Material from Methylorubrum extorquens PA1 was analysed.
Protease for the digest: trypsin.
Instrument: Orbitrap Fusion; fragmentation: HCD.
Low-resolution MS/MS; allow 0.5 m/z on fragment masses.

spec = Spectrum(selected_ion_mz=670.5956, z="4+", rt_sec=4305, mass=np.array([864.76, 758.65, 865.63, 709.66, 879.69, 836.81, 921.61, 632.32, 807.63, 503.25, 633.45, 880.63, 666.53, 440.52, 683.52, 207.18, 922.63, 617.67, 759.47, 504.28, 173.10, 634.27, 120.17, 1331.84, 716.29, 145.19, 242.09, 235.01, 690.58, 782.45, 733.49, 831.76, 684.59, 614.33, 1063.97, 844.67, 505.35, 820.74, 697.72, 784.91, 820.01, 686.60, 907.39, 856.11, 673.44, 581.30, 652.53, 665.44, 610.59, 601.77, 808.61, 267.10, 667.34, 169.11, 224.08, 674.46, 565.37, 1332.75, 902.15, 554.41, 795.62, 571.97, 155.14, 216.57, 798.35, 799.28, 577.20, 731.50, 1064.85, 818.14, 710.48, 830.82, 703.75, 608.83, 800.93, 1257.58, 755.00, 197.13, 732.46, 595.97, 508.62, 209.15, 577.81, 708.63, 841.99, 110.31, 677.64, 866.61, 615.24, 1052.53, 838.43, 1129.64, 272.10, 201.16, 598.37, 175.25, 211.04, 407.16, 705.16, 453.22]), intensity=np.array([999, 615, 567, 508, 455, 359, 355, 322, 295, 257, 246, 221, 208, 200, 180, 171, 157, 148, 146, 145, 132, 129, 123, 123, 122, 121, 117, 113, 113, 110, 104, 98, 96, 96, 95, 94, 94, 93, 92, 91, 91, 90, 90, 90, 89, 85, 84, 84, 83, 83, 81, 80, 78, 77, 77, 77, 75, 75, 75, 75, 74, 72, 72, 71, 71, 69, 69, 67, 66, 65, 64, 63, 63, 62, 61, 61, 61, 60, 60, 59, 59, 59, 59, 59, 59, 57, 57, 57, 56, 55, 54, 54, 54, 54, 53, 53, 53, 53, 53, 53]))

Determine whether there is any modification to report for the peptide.
Modified: yes (carbamidomethylation on C9).

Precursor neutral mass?
M = (m/z − 1.00728) × 4 = 2678.353 Da.

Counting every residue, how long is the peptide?
25 residues in total.

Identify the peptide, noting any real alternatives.
ATSFFGNGC[Carbamidomethyl]VAHVPFAHPVGPLLQR
Conf.: very strong, 99%

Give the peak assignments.
y1+ 175.25
y6+ 683.52
y8+ 879.69
y8++ 440.52
y12+ 1331.84
y13++ 716.29
y14++ 784.91
y15++ 820.01
y18+++ 652.53
y19+++ 690.58
y20++ 1063.97
y20+++ 709.66
y21+++ 758.65
y22+++ 807.63
y23+++ 836.81
b2+ 173.10
b4+ 407.16
b5+ 554.41
y6-H2O+ 665.44
b2-H2O+ 155.14
b3-H2O+ 242.09
a2+ 145.19
b8+ or y7+ 782.45
imm H 110.31
imm F 120.17
y6+ 13C 684.59
y8+ 13C 880.63
y12+ 13C 1332.75

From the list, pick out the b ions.
b2, b4 and b5.

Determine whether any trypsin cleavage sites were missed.
None present.

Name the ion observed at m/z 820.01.
m/z 820.01 is assigned as y15++, that is, the last 15 residues (AHVPFAHPVGPLLQR), charge 2+.